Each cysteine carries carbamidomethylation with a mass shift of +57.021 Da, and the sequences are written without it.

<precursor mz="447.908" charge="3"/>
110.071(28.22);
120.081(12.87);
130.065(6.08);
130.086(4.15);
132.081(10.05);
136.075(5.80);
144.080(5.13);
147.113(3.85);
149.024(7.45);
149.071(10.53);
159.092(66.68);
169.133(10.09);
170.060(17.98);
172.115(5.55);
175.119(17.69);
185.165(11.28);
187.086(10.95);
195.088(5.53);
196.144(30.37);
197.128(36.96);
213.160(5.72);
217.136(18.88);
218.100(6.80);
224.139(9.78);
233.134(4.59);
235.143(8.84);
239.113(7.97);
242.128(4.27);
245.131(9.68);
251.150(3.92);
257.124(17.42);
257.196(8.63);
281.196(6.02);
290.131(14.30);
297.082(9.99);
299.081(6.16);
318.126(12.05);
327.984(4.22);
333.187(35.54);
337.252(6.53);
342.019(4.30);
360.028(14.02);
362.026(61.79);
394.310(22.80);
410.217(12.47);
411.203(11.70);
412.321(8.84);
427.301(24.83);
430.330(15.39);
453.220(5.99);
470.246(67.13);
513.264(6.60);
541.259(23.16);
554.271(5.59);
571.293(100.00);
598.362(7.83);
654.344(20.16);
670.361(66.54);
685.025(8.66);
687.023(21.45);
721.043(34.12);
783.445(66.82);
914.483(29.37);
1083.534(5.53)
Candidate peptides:
1. QIWMLVTHGTR (prob. 99%)
Chemical formula: C60H96N18O15S | Theoretical neutral mass: 1340.7023 Da | Precursor neutral mass: 1340.702 Da | Order not fixed by the main ion series: Q1-W3, G9-T10
Fragment assignments:
imm H 110.071
imm W 159.092
y1 175.119
int LV-CO 185.165
int HG 195.088
int LV 213.160
int ML-CO 217.136
b2-H2O 224.139
int TH 239.113
int ML 245.131
int WM-CO 290.131
int WM 318.126
y3 333.187
b3-H2O 410.217
b3-NH3 411.203
y4-NH3 453.220
y4 470.246
b4-H2O 541.259
y5-NH3 554.271
y5 571.293
b5-H2O 654.344
y6 670.361
y7 783.445
y8 914.483
y9-NH3 1083.534

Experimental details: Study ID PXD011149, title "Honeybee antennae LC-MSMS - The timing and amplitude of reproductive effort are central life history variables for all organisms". organism=Apis mellifera. Protease: trypsin. MS used: Q Exactive.